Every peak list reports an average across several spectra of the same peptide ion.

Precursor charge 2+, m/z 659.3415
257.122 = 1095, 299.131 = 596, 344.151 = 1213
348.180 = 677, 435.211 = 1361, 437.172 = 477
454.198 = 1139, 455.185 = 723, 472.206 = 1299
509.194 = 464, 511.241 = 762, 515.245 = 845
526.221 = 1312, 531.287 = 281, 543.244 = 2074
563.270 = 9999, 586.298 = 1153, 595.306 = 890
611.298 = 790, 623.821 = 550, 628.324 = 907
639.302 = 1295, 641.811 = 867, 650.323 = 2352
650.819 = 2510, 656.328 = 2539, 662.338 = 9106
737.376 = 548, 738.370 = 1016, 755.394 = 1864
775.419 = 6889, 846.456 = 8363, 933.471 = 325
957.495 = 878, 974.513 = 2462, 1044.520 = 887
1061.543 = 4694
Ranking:
1. AGQSQALVGASGSGK (99%)
Molecular formula: C53H92N18O21 | Calculated mass: 1316.6684 Da | Intensity explained: 94% | Order taken from the database: G9-A10, G12-K15
Marked peaks: 257.12: b3, 344.15: b4, 348.18: y4, 435.21: y5, 454.20: b5-H2O, 455.19: b5-NH3, 472.21: b5, 515.25: a6, 526.22: b6-NH3, 543.24: b6, 563.27: y7, 586.30: y13-H2O 2+, 595.31: y13 2+, 623.82: y14 2+, 628.32: a7, 639.30: b7-NH3, 650.32: p-H2O 2+, 650.82: p-NH3 2+, 656.33: b7, 662.34: y8, 737.38: b8-H2O, 738.37: b8-NH3, 755.39: b8, 775.42: y9, 846.46: y10, 957.50: y11-NH3, 974.51: y11, 1044.52: y12-NH3, 1061.54: y12

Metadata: The analysed material came from Zea mays. Fragmentation method: CID.